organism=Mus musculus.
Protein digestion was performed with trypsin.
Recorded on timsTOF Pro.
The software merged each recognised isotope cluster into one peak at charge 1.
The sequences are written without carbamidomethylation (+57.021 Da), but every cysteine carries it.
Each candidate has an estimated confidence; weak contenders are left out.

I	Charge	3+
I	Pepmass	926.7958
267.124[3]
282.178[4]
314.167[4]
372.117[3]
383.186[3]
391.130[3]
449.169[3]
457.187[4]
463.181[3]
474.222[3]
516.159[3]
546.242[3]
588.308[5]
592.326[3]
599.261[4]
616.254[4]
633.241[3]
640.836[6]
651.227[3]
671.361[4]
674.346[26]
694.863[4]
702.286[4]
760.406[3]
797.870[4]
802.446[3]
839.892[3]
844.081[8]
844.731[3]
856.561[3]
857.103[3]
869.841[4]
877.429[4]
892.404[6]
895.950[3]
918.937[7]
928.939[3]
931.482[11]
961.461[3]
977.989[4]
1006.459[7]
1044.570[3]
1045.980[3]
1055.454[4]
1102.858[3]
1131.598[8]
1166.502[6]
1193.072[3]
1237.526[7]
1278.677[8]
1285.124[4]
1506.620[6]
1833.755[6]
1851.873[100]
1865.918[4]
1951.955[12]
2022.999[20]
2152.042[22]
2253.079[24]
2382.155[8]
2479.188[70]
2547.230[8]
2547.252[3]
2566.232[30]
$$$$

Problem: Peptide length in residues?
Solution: 25 residues.

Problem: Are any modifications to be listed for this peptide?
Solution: No, there is none to report.

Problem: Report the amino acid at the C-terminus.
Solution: Arginine, written R.

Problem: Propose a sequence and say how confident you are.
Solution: LVSPETEASEESLQFSLEKPTTAER
Chance of being right: 99%

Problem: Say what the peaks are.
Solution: 2479.19: y22 | 2566.23: y23 | 674.35: y6 | 2253.08: y20 | 2152.04: y19 | 2023.00: y18 | 1951.96: y17 | 931.48: y8 | 1131.60: y10 | 1278.68: y11 | 2382.16: y21 | 694.86: y12-18^2+ | 282.18: b3-18 | 1044.57: y9 | 802.45: y7 | 760.41: y13^2+

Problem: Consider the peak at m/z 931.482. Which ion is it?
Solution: The peak at m/z 931.482 comes from y8, that is, the last 8 residues (EKPTTAER), charge 1+.